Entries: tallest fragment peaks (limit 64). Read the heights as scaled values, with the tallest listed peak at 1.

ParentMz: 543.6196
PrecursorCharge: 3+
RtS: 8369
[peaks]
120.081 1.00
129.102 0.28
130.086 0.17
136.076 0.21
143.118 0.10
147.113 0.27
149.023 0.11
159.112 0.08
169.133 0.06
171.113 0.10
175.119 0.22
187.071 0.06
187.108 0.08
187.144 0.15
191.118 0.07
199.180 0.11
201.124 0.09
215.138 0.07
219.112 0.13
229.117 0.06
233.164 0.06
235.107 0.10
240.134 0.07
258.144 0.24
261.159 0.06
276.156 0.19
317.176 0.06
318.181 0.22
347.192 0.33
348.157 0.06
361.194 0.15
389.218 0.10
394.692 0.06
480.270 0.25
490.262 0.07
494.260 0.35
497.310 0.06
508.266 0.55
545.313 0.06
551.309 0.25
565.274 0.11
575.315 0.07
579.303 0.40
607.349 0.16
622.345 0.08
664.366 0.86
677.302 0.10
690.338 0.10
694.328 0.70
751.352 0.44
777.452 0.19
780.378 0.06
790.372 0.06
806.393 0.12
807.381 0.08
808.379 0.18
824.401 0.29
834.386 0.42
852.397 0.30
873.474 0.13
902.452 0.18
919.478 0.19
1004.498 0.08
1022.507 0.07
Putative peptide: RFGFADGTLGLFAEK
Confidence in the match: almost certain, 99%
Modifications: none
Elemental formula: C76H113N19O21
Error: +0.7 ppm
Explained intensity: 77%
Protein: 40S ribosomal protein S3 (C4Q4Q6)
Location: 78-92
Taxon: Schistosoma mansoni
Precursor neutral mass: 1627.837 Da
Order taken from the database: R1-G3
Interpreted peaks: 147.113 = y1; 276.156 = y2; 347.192 = y3; 494.260 = y4; 607.349 = y5; 664.366 = y6; 777.452 = y7; 361.194 = b3; 508.266 = b4; 579.303 = b5; 694.328 = b6; 751.352 = b7; 852.397 = b8; 1022.507 = b10; 129.102 = y1-H2O; 130.086 = y1-NH3; 258.144 = y2-H2O; 490.262 = b4-H2O; 677.302 = b6-NH3; 834.386 = b8-H2O; 1004.498 = b10-H2O; 480.270 = a4; 551.309 = a5; 824.401 = a8; 143.118 = LG-CO internal; 171.113 = LG internal; 187.071 = AD internal; 187.144 = TL-CO internal; 191.118 = FA-CO internal; 215.138 = TL internal; 219.112 = FA internal; 233.164 = LF-CO internal; 261.159 = LF internal; 318.181 = GLF internal; 348.157 = FAE internal; 389.218 = GLFA internal; 120.081 = imm. F

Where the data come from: Species: Schistosoma mansoni. Sample details: material: male posterior third (back end); time: adult, 45 days after mouse infection; sex: male. Digestion was done with trypsin.